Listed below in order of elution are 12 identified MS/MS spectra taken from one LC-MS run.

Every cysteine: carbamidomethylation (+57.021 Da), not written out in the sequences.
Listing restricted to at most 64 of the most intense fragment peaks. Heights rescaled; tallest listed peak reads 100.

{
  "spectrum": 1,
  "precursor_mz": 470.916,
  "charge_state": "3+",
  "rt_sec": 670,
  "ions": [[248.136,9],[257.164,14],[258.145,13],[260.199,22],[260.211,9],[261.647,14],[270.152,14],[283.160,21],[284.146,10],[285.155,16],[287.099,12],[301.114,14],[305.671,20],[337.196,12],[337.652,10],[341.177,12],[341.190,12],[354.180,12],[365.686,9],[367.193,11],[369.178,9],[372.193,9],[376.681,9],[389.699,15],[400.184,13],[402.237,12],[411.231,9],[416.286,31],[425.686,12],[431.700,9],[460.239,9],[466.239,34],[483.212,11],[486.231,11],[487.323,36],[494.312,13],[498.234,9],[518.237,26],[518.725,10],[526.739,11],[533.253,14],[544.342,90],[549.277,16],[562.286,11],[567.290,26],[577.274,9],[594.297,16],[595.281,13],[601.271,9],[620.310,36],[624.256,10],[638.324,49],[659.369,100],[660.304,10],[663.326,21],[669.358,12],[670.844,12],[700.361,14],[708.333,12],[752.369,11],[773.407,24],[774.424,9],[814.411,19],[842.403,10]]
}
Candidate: AHKETANDGAGVLK, probability 99%
Monoisotopic mass: 1409.7263 Da
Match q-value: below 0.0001
Precursor neutral mass: 1409.726 Da
Matched peaks:
659.369 → y7
544.342 → y6
638.324 → b6
487.323 → y5
620.310 → b6-H2O
466.239 → b4
416.286 → y4
567.290 → b5
773.407 → y8
260.199 → y2
549.277 → b5-H2O
285.155 → internal GAGV
301.114 → internal AND
258.145 → internal KE
337.196 → b3
287.099 → internal NDG
425.686 → b8-NH3++
526.739 → b11++
752.369 → b7
284.146 → b5++
376.681 → b7++
498.234 → b10++

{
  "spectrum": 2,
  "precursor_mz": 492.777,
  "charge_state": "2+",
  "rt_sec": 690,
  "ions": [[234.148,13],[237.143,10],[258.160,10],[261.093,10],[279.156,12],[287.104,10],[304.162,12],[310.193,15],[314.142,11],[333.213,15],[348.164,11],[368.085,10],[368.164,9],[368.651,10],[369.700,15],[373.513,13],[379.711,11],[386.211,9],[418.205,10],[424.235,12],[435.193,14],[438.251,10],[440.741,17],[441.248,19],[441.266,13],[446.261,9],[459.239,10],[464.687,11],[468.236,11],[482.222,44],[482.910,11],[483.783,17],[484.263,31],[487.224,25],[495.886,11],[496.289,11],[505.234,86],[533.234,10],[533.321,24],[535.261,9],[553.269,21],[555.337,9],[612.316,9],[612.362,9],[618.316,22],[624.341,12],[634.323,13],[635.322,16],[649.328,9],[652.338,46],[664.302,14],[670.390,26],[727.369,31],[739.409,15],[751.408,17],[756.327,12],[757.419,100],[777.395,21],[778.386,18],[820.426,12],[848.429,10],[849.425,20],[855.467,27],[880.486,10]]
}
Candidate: NLSHTVVSK, probability 99%
Monoisotopic mass: 983.5400 Da
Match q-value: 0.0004
Precursor neutral mass: 983.539 Da
Matched peaks:
757.419 → y7
652.338 → b6
484.263 → precursor-NH3++
670.390 → y6
533.321 → y5
553.269 → b5
751.408 → b7
635.322 → b6-NH3
739.409 → y7-H2O
333.213 → y3
435.193 → b4-NH3
234.148 → y2
634.323 → b6-H2O
624.341 → a6
820.426 → b8-H2O
258.160 → y5-H2O++
535.261 → b5-H2O

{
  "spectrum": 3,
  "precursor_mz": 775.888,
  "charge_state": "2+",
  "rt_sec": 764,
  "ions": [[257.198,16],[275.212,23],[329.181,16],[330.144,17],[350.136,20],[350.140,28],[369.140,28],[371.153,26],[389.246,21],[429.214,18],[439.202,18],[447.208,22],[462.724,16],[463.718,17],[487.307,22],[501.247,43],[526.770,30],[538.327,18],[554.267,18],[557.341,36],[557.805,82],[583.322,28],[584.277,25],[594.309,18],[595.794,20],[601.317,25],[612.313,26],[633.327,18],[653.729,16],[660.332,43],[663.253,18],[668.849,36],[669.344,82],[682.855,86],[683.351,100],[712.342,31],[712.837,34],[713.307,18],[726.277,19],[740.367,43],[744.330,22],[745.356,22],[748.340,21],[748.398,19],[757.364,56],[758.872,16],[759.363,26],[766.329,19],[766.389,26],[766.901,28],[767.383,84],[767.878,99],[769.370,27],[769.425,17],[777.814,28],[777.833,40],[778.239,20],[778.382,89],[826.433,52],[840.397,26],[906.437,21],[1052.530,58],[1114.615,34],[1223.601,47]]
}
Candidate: ADYSPEGKEEGLKK, probability 90%
Monoisotopic mass: 1549.7624 Da
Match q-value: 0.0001
Precursor neutral mass: 1549.761 Da
Matched peaks:
683.351 → y12++ iso1
767.878 → precursor-NH3++ iso1
682.855 → y12++
767.383 → precursor-NH3++
557.805 → y10++
740.367 → y13++
1114.615 → y10
601.317 → y11++
275.212 → y2
350.136 → b3
663.253 → b6
257.198 → y2-H2O
Likely also present: SQIGNPEGPDAPNKK (2+, m/z 776.39): b3 329.181, y5 557.341, y10 1052.530, y12 1223.601

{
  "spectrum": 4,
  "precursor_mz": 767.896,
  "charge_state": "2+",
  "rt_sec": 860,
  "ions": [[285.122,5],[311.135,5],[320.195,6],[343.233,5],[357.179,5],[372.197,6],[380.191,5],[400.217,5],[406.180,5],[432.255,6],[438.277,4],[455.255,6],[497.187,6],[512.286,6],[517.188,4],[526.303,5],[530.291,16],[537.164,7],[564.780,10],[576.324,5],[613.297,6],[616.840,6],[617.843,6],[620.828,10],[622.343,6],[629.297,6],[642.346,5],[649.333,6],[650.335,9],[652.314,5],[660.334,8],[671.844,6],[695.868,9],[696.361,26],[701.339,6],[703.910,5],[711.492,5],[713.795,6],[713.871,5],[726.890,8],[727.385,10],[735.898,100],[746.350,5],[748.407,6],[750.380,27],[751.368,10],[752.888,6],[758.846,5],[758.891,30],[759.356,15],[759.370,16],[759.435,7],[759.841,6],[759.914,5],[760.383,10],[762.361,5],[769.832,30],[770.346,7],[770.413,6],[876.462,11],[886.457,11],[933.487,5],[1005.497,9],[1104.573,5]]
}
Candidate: GSGTKVEQVNQLM(+15.99)K, probability 99%
Monoisotopic mass: 1533.7821 Da
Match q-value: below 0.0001
Source protein: Signal recognition particle protein (ffh, A0A444VSZ6)
Precursor neutral mass: 1533.777 Da
Matched peaks:
735.898 → precursor-CH4SO++
758.891 → precursor-H2O++
759.370 → precursor-NH3++
530.291 → b6
876.462 → y7
886.457 → b9
564.780 → b11++
1005.497 → y8
695.868 → y12++
616.840 → y10++
512.286 → b6-H2O
649.333 → y5
748.407 → y6
1104.573 → y9
285.122 → b4-H2O
343.233 → y3-CH4SO

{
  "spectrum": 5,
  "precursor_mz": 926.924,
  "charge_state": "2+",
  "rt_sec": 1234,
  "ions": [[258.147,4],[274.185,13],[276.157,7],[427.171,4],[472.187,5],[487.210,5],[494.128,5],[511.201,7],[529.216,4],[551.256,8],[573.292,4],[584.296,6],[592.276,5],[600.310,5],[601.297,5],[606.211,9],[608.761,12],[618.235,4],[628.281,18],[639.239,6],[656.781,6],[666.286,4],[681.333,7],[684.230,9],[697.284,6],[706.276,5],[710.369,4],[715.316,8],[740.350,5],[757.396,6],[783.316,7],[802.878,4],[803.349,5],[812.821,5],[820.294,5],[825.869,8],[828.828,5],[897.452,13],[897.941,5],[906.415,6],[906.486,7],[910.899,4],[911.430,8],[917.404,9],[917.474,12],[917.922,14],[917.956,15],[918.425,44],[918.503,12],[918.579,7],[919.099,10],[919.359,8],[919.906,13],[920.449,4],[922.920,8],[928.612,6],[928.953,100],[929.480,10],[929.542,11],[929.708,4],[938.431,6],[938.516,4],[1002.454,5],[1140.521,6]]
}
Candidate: HGNYGVSSISGSSNVMEK, probability 90%
Monoisotopic mass: 1851.8421 Da
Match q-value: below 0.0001
Precursor neutral mass: 1851.833 Da
Matched peaks:
918.425 → precursor-NH3++
628.281 → b6
917.922 → precursor-H2O++
608.761 → b13-NH3++
715.316 → b7
511.201 → b5-H2O
276.157 → y2
938.431 → y9
1002.454 → b10
472.187 → b4
258.147 → y2-H2O
529.216 → b5

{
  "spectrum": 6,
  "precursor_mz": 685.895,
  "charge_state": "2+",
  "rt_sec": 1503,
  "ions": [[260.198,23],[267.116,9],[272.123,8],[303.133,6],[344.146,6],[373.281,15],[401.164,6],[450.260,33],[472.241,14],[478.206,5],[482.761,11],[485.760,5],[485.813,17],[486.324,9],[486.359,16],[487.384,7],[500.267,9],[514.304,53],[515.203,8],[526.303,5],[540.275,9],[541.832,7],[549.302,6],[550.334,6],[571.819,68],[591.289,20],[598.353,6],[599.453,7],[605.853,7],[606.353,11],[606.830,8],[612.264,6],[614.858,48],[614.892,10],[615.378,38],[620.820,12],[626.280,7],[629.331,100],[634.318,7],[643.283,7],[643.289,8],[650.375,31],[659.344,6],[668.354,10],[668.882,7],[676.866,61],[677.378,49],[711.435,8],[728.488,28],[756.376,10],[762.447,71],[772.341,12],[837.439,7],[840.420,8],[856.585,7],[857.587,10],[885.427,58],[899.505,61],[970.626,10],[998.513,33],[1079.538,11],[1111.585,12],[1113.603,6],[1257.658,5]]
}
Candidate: AAEENKEIILLK, probability 99%
Monoisotopic mass: 1369.7817 Da
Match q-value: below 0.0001
Precursor neutral mass: 1369.775 Da
Matched peaks:
885.427 → b8
677.378 → precursor-NH3++
614.858 → y10++
998.513 → b9
650.375 → y11++
728.488 → y6
260.198 → y2
485.813 → y8++
486.359 → y4
373.281 → y3
772.341 → b7
1111.585 → b10
606.353 → y10-NH3++
970.626 → y8
272.123 → b3
515.203 → b5
643.289 → b6
856.585 → y7
599.453 → y5
541.832 → y9-NH3++
626.280 → b6-NH3
605.853 → y10-H2O++
550.334 → y9++
401.164 → b4

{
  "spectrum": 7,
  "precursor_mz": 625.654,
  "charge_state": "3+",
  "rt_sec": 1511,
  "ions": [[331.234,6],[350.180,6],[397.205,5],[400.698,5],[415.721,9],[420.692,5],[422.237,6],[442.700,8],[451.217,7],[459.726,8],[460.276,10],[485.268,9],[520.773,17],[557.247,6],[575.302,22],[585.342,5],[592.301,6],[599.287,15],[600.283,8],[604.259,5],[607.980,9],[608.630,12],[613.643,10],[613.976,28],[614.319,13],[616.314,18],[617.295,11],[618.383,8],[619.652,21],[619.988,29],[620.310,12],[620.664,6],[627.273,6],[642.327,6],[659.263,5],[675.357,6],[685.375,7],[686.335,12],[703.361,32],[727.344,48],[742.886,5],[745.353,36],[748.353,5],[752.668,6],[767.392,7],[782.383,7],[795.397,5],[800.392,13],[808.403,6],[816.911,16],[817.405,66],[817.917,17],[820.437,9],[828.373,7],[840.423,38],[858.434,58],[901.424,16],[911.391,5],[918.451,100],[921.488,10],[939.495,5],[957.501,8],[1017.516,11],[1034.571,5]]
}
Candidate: ELMKDQLVTNQDEALK, probability 99%
Monoisotopic mass: 1873.9455 Da
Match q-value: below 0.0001
Precursor neutral mass: 1873.940 Da
Matched peaks:
918.451 → y8
817.405 → y7
858.434 → b7
727.344 → b6-H2O
840.423 → b7-H2O
745.353 → b6
703.361 → y6
619.988 → precursor-H2O+++ iso1
575.302 → y5
619.652 → precursor-H2O+++
520.773 → b9-H2O++
816.911 → y14++
901.424 → y8-NH3
599.287 → b5-H2O
686.335 → y6-NH3
1017.516 → y9
617.295 → b5
460.276 → y4
485.268 → internal KDQL
459.726 → y8++
957.501 → b8
451.217 → y8-NH3++
331.234 → y3
808.403 → y14-NH3++
742.886 → y13-NH3++
939.495 → b8-H2O

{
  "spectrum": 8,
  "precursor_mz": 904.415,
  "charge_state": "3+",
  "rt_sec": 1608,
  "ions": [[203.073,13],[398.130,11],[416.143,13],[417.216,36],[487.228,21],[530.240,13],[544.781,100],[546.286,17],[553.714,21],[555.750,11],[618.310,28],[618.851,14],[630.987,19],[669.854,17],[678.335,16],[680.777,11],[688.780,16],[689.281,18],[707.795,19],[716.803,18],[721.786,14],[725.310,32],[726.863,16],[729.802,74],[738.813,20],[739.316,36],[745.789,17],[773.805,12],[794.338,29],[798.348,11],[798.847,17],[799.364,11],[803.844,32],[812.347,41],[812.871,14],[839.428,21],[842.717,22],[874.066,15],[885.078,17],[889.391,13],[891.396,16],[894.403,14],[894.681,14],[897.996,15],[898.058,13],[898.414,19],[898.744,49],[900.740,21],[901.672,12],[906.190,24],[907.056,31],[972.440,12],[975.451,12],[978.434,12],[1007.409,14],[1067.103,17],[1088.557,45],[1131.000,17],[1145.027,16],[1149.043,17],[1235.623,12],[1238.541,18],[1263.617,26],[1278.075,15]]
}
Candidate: ANDDVNKSQSSNDTFPTGMHIAAYK, probability 90%
Monoisotopic mass: 2710.2293 Da
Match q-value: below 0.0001
Source protein: Fumarate hydratase class II (fumC, A0ABY0LU02)
Precursor neutral mass: 2710.223 Da
Matched peaks:
544.781 → y10++
729.802 → b14-H2O++
898.744 → precursor-NH3+++
1088.557 → y10
812.347 → b15++
417.216 → y7++
739.316 → b14++ iso1
803.844 → b15-NH3++
618.310 → y11++
738.813 → b14++
898.414 → precursor-H2O+++
416.143 → b4
530.240 → b10++
972.440 → b9
1235.623 → y11
398.130 → b4-H2O

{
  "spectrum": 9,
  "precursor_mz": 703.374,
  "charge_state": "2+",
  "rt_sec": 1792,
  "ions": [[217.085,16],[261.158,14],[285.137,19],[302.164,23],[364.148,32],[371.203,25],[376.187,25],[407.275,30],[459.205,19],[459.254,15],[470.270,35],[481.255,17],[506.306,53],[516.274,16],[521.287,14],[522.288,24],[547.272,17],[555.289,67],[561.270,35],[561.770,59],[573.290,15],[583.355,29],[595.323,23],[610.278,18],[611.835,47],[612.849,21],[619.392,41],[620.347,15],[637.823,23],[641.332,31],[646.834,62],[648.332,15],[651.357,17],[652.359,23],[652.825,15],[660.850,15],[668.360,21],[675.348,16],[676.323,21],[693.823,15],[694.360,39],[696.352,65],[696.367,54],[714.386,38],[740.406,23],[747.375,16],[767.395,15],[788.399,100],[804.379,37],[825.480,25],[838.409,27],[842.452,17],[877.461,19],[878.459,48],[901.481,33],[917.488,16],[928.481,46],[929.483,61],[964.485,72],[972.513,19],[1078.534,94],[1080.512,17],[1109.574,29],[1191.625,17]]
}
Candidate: ITINSYMLVHSK, probability 99%
Monoisotopic mass: 1404.7435 Da
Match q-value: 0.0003
Precursor neutral mass: 1404.733 Da
Matched peaks:
1078.534 → y9
964.485 → y8
646.834 → y11++
714.386 → y6
470.270 → y4
583.355 → y5
371.203 → y3
637.823 → y11-H2O++
877.461 → y7
481.255 → internal MLVH
1191.625 → y10

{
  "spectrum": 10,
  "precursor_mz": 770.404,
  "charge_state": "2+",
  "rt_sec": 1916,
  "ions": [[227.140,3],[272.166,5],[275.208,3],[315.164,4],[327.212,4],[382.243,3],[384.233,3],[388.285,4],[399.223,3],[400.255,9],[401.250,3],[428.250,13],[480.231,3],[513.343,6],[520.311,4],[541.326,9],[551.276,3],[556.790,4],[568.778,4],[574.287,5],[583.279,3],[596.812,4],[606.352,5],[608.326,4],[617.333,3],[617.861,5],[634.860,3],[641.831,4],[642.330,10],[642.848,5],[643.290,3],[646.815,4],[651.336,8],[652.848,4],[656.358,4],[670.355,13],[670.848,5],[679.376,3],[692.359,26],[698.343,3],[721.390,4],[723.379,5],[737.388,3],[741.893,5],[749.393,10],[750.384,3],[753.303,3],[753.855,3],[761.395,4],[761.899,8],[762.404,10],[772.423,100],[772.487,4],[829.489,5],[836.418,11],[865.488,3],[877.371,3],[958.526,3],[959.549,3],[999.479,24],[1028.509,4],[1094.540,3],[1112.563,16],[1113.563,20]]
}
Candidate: GVTGILYDDSMLKK, probability 99%
Monoisotopic mass: 1538.8014 Da
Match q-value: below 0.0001
Precursor neutral mass: 1538.793 Da
Matched peaks:
692.359 → y12++
999.479 → y8
1113.563 → y9 iso1
1112.563 → y9
428.250 → b5
836.418 → y7
762.404 → precursor-NH3++ iso1
541.326 → b6
400.255 → a5
761.899 → precursor-NH3++
741.893 → y13++
388.285 → y3
641.831 → y11++
315.164 → b4
761.395 → precursor-H2O++
556.790 → y9++
721.390 → y6
1094.540 → y9-H2O
275.208 → y2

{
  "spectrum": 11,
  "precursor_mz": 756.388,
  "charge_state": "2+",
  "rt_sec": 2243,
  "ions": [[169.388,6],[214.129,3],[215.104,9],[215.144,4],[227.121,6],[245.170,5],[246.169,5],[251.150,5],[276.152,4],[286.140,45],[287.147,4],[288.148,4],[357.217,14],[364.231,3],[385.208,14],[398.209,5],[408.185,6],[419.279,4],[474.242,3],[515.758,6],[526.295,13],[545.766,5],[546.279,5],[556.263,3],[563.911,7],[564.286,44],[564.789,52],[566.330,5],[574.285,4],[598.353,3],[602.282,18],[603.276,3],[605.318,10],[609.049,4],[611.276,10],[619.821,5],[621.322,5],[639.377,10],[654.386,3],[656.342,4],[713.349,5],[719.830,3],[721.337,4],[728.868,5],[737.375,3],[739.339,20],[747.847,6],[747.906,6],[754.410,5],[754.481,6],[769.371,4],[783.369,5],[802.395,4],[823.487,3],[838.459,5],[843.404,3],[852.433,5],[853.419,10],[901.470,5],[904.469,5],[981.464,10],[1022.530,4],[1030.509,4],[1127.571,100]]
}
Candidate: DVAVPEFDLHIEK, probability 99%
Monoisotopic mass: 1510.7668 Da
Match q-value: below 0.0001
Precursor neutral mass: 1510.761 Da
Matched peaks:
1127.571 → y9
564.789 → y9++ iso1
286.140 → b3
564.286 → y9++
739.339 → internal PEFDLH
602.282 → internal PEFDL
385.208 → b4
526.295 → y4
605.318 → y10-NH3++
639.377 → y5
215.104 → b2
515.758 → y8++
901.470 → y7
251.150 → internal LH
754.410 → y6
1030.509 → y8
276.152 → y2
364.231 → internal LHI
737.375 → y6-NH3

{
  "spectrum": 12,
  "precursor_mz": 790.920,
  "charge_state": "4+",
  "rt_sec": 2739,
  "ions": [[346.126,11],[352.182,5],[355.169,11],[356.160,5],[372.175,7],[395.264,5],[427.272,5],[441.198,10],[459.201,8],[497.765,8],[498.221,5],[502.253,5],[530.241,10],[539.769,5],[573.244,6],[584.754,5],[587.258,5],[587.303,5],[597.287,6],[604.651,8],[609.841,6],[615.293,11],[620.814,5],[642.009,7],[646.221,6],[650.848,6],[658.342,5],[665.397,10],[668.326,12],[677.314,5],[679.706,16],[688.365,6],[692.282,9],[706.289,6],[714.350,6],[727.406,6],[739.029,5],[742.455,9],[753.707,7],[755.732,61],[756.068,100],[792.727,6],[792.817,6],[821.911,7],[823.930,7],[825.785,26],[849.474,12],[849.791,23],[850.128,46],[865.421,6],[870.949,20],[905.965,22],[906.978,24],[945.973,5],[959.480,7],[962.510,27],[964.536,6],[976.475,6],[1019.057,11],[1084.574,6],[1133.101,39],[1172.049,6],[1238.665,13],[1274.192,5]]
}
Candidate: GVSEELAPIPMLLACSYIHHSLNILQVR, probability 90%
Monoisotopic mass: 3159.6573 Da
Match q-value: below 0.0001
Precursor neutral mass: 3159.651 Da
Matched peaks:
756.068 → y19+++ iso1
755.732 → y19+++
1133.101 → y19++
962.510 → y16++
825.785 → y21+++
905.965 → y15++
679.706 → y17+++
668.326 → b7-H2O
849.474 → y22+++
1019.057 → y17++
346.126 → internal SEE
615.293 → b6
665.397 → y11++
742.455 → y6
642.009 → y16+++
372.175 → internal EEL
597.287 → b6-H2O
1084.574 → y18++
395.264 → internal LAPI
587.303 → a6

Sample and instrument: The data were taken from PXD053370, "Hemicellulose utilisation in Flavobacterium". The origin of the sample is Flavobacterium sp. F52. The sample: strain: DSM2064 (UW101); material: whole cells; medium: minimal A medium with glucose. The protein sample was treated with trypsin for digestion. The instrument was Orbitrap Fusion.